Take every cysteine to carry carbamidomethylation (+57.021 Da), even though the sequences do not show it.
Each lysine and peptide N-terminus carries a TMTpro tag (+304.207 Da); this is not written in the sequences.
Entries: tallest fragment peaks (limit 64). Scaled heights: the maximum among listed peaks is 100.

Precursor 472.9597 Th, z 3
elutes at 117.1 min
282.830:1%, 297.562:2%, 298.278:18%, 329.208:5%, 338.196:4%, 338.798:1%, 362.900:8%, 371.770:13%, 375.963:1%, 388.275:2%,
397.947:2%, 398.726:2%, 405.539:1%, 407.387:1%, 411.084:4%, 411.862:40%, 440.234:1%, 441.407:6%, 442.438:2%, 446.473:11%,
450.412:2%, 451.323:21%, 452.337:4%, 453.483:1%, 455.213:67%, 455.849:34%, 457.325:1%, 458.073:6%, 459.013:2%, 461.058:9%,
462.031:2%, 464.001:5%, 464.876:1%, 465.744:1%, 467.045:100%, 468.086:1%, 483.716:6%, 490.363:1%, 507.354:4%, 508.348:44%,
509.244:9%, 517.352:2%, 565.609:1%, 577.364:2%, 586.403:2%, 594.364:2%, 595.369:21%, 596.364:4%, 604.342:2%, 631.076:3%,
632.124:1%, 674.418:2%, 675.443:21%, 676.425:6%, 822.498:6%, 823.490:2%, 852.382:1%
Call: VISAFSGK
Probability correct: 99%
Alternative assignments: n/a
PTMs: only the fixed ones | Calculated monoisotopic mass: 1415.8633 Da | Precursor error: -4.3 ppm | Cleavages seen: 5 of 7 | From protein: E3 ubiquitin-protein ligase HERC2 (HERC2, O95714) | Order taken from the database: V1-I2, S3-A4
Matched peaks:
y5-17(2+)	398.73
y1	451.32
y2	508.35
b2	517.35
y3-18	577.36
b3-18	586.40
y3	595.37
y3 M+1	596.36
b4	675.44
b5	822.50
b5 M+1	823.49

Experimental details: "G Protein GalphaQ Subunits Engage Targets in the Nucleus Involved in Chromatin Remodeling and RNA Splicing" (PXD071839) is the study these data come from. The sample was prepared from Homo sapiens. The sample: strain: HEK293A; material: cells; extract: streptavidin pulldown of biotinylated proteins; multiplexed conditions: Galphaq(Q209L)-TurboID, Galphaq(wild type)-TurboID, TurboID-CaaX control. Proteins were proteolysed with trypsin. Instrument: Orbitrap Fusion; fragmentation: CID.